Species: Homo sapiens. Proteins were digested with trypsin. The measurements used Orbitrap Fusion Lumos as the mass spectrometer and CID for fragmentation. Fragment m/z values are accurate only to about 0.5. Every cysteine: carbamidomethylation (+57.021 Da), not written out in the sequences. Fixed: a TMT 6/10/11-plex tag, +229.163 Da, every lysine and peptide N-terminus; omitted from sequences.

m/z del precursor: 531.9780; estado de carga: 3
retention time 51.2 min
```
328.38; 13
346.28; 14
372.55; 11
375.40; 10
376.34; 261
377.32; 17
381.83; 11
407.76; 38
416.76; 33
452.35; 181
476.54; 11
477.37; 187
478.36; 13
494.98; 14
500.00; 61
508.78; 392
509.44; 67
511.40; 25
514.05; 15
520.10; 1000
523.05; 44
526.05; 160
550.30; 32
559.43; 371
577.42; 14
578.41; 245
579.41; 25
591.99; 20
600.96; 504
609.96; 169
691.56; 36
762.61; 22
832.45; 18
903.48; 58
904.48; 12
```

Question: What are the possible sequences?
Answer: NTSQTAAITTK 99%

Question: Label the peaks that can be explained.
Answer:
376.34  y1+
377.32  y1+ isotope
407.76  b6-H2O++
416.76  b6++
452.35  b7++
477.37  y2+
478.36  y2+ isotope
500.00  b8-H2O++
508.78  b8++
523.05  y8-H2O++
526.05  precursor-H2O+++
550.30  b9-H2O++
559.43  b9++
578.41  y3+
579.41  y3+ isotope
600.96  b10-H2O++
609.96  b10++
691.56  y4+
762.61  y5+
832.45  b6+
903.48  b7+
904.48  b7+ isotope

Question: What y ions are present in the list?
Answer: y1, y2, y3, y4 and y5.